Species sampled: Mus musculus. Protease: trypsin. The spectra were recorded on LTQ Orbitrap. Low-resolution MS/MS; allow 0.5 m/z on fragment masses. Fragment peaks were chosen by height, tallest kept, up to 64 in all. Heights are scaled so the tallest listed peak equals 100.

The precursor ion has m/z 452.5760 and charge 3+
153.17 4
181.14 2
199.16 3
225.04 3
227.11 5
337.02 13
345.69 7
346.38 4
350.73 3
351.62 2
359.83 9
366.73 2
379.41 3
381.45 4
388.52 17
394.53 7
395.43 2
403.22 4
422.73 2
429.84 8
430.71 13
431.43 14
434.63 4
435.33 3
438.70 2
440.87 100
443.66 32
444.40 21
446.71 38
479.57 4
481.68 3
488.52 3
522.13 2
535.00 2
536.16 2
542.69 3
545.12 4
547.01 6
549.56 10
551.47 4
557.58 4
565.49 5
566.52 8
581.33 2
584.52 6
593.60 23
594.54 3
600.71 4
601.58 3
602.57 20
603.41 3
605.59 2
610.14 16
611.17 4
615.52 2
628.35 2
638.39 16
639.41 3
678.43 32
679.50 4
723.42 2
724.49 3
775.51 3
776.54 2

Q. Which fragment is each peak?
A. 153.17 is y1, 551.47 is y5, 638.39 is y6, 775.51 is y7, 388.52 is y7++, 610.14 is y11++, 225.04 is b2, 581.33 is b5, 359.83 is b6++, 403.22 is b7++, 602.57 is b11++, 593.60 is b11-H2O++, 446.71 is prec-H2O+++, 639.41 is y6 isotope, 776.54 is y7 isotope

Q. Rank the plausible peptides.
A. HSGLWHSGLIDK[Label:13C(6)]
Estimated confidence: very strong, 99%

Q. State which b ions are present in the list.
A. b2, b5, b6, b7 and b11.

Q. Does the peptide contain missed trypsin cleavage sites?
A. None present.